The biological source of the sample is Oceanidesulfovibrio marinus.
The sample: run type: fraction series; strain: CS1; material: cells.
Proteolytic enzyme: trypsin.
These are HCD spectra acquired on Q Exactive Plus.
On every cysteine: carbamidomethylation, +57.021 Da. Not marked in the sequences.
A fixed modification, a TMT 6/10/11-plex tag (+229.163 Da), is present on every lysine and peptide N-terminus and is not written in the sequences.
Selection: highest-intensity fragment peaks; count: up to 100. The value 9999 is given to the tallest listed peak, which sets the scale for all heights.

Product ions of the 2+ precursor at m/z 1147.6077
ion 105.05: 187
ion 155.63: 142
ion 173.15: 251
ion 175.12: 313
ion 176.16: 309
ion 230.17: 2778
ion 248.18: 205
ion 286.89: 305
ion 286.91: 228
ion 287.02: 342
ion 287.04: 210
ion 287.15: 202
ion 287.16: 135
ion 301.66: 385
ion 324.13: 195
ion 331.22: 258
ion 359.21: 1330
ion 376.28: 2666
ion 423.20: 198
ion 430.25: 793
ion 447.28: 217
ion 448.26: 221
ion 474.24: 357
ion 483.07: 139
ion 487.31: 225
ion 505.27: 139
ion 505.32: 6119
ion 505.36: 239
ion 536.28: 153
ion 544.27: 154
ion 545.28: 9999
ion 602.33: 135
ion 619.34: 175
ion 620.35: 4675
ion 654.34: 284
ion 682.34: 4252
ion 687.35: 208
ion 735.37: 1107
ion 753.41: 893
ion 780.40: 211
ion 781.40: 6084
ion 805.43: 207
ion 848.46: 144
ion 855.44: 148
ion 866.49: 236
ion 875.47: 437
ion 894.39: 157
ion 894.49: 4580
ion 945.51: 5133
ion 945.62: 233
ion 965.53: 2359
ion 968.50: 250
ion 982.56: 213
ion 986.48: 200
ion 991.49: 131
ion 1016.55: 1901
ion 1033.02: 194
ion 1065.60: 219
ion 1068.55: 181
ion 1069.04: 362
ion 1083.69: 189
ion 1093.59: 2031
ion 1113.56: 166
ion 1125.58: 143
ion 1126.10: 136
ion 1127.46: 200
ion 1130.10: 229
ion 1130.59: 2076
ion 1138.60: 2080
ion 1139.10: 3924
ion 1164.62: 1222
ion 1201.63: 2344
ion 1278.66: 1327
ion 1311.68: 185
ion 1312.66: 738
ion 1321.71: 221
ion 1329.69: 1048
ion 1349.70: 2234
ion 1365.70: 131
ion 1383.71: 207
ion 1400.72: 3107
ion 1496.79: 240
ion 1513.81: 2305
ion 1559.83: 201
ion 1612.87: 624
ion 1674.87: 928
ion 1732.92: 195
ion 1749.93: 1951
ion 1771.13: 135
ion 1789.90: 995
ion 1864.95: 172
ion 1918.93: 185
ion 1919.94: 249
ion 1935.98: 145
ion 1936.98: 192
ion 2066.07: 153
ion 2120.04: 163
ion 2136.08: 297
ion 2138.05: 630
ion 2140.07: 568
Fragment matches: intact tag = 230.17; internal-ADH = 324.13; a1 = 331.22; b1 = 359.21; y1 = 376.28; internal-ADHV = 423.20; b2 = 430.25; y2-18 = 487.31; y2 = 505.32; b3 = 545.28; y3-18 = 602.33; y3 = 620.35; a4 = 654.34; b4 = 682.34; y4 = 735.37; a5 = 753.41; b5 = 781.40; y5 = 848.46; a6 = 866.49; y14(2+) = 875.47; b6 = 894.49; y6 = 945.51; b7 = 965.53; y16(2+) = 968.50; y7 = 1016.55; a8 = 1065.60; b8 = 1093.59; y8-17 = 1113.56; y8 = 1130.59; parent-18(2+) = 1138.60; parent-17(2+) = 1139.10; b9 = 1164.62; y9 = 1201.63; b10 = 1278.66; y10-18 = 1311.68; y10-17 = 1312.66; a11 = 1321.71; y10 = 1329.69; b11 = 1349.70; y11 = 1400.72; y12-17 = 1496.79; y12 = 1513.81; b13 = 1559.83; y13 = 1612.87; b14 = 1674.87; y14-17 = 1732.92; y14 = 1749.93; b15 = 1789.90; y15 = 1864.95; b16 = 1918.93; b16 iso1 = 1919.94
Proposed sequence: EADHVIAQANAPLDDEK [confident]
Molecular formula: C93[13C]8H162N24[15N]2O34; Calculated monoisotopic mass: 2293.1956 Da; Mass error: +2.3 ppm; Bonds covered: 16 of 16; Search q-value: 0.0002; Species: Oceanidesulfovibrio marinus